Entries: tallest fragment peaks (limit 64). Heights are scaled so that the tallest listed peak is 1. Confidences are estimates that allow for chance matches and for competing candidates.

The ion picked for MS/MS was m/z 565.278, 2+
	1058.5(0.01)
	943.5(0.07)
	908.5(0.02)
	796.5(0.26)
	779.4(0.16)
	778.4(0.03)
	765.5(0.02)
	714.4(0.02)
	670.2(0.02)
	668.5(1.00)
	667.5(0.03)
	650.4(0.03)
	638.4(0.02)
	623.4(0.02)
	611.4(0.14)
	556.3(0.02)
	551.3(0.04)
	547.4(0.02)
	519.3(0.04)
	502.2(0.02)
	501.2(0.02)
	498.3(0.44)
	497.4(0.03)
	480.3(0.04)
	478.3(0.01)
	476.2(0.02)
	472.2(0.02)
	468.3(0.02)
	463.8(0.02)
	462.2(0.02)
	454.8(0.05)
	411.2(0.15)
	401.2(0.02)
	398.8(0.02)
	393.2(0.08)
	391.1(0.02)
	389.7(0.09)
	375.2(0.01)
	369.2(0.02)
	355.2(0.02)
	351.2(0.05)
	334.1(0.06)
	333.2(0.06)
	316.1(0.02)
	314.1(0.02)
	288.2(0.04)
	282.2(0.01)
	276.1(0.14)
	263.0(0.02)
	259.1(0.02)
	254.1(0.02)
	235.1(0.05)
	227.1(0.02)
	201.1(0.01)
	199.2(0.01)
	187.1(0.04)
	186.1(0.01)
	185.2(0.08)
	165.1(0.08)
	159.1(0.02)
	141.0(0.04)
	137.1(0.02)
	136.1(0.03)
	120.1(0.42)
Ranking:
1) ADFQGISPER(+10.01) [0.99]
Share of listed intensity explained: 73%
Backbone bonds with an ion: 7 of 9
From protein: Dolichyl-diphosphooligosaccharide--protein glycosyltransferase subunit DAD1 (DAD1, P61803)
Precursor neutral mass: 1128.541 Da
Order not fixed by the main ion series: A1-D2, P8-E9
Ion assignments:
- y1, 185.2
- y3, 411.2
- y4, 498.3
- y5, 611.4
- y6, 668.5
- y7, 796.5
- y7++, 398.8
- y8, 943.5
- b2, 187.1
- b3, 334.1
- b4, 462.2
- b5, 519.3
- y3-H2O, 393.2
- y4-H2O, 480.3
- y6-H2O, 650.4
- y7-H2O, 778.4
- y7-NH3, 779.4
- y7-H2O++, 389.7
- a2, 159.1
- immonium F, 120.1

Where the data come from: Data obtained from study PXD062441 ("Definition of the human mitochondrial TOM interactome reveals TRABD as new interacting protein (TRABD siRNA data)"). Species: Homo sapiens. Recorded for this sample: strain: HEK293 Flp-In T-REx; material: whole cell lysate; medium: SILAC DMEM high glucose with 10% dialyzed FBS; time: 72 h after siRNA transfection; silac mix: TRABD siRNA versus non-targeting siRNA. Cleaved with trypsin. Note that the data were acquired on Orbitrap Ascend with HCD fragmentation. Fragment masses are of low resolution, good to about 0.5 m/z.